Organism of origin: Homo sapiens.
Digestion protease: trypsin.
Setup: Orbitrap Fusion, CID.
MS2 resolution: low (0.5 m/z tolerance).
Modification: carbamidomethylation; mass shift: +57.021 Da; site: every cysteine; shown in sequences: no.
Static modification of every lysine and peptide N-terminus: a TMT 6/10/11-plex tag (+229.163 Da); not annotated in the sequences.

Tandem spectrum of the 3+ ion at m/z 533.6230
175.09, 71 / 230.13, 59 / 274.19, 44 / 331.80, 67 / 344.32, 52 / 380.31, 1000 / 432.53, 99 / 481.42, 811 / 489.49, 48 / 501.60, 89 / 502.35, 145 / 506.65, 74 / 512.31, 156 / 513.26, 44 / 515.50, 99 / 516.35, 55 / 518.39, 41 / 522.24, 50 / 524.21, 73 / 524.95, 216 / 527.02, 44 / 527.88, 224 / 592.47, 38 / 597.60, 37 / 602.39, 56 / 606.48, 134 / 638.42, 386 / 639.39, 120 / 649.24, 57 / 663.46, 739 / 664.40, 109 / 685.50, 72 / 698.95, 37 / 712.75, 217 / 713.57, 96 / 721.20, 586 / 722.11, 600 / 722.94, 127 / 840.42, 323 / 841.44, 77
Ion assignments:
y1 175.09
y2 274.19
y5 638.42
y7 840.42
y9²⁺ 506.65
b3²⁺ 380.31
b5²⁺ 481.42
b6²⁺ 524.95
b7²⁺ 606.48
b8²⁺ 663.46
b9²⁺ 712.75
precursor-H2O³⁺ 527.88
y5 isotope 639.39
y7 isotope 841.44
Call: KGDSN[Deamidated]SYNVR 95%
Modified residues: deamidation on N5 | Monoisotopic mass: 1597.8466 Da | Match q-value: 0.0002 | Measured neutral mass: 1597.847 Da | Residues the ladder does not order: G2-D3, S4-N5